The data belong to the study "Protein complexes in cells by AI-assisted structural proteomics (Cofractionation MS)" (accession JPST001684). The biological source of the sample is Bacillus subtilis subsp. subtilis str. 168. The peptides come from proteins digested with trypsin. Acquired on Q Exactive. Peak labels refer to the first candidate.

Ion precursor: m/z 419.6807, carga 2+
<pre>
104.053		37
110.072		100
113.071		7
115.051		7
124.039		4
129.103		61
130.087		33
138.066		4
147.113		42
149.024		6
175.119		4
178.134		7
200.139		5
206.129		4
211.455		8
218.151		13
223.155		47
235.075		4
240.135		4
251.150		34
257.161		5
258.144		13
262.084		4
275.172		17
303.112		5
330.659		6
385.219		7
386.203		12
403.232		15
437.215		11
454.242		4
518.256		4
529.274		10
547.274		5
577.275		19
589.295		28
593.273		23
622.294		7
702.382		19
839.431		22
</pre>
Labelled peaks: y1 +K at 147.113 | y2 +Q at 275.172 | y5 +GNM at 577.275 | b2 +GG at 115.051 | b3 +M[Oxidation] at 262.084 | y1-H2O at 129.103 | y1-NH3 at 130.087 | y2-H2O at 257.161 | y2-NH3 at 258.144 | int(GNM) at 303.112 | imm(M) at 104.053
Candidates, best first:
  GGM[Oxidation]GNMQK: 0.65
  GGMGNM[Oxidation]QK: 0.35
Source protein: Nucleoid-associated protein YaaK (yaaK, P24281) | Protein positions: 3-10 | Species: Bacillus subtilis | Neutral mass: 837.347 Da